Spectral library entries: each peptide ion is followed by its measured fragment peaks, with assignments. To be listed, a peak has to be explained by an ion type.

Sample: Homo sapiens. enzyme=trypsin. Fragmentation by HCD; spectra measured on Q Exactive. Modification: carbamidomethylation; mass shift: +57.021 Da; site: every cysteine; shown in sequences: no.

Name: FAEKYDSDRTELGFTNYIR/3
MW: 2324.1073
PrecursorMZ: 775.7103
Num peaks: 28
102.06 5 immonium E
120.08 35 immonium F
136.08 11 immonium Y
175.12 13 y1
191.12 23 a2
219.11 28 b2
240.13 20 internal EK-H2O
258.14 5 internal EK
348.15 6 b3
639.31 5 b5
659.99 11 y16+++
666.36 6 y5
685.36 16 y11++
703.00 7 y17+++
726.68 15 y18+++
769.71 7 precursor-H2O+++
770.04 11 precursor-NH3+++
786.39 36 y13++
843.91 39 y14++
870.44 14 y7
916.43 4 y15-H2O++
925.44 100 y15++
983.53 9 y8
989.48 40 y16++
1045.00 6 y17-H2O++
1045.50 9 y17-NH3++
1054.01 36 y17++
1089.52 11 y18++
Assignment confidence: very high

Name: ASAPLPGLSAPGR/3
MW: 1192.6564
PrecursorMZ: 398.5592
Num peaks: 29
131.08 21 a2
141.07 10 b2-H2O
155.08 20 internal PG
159.08 17 b2
165.10 25 y3++
169.10 11 internal AP
175.12 17 y1
183.15 27 internal PL-CO
211.14 15 internal PL
212.10 16 b3-H2O
232.14 7 y2
268.17 9 internal LPG
312.17 23 y3-NH3
327.17 8 b4
329.19 72 y3
365.22 11 internal PLPG
368.71 7 y8-H2O++
377.71 28 y8++
400.23 28 y4
412.25 7 a5
422.24 7 b5-H2O
440.25 9 b5
487.26 100 y5
576.31 7 b7-H2O
594.32 10 b7
600.35 14 y6
657.37 39 y7
736.41 8 y8-H2O
754.42 51 y8
Assignment confidence: very high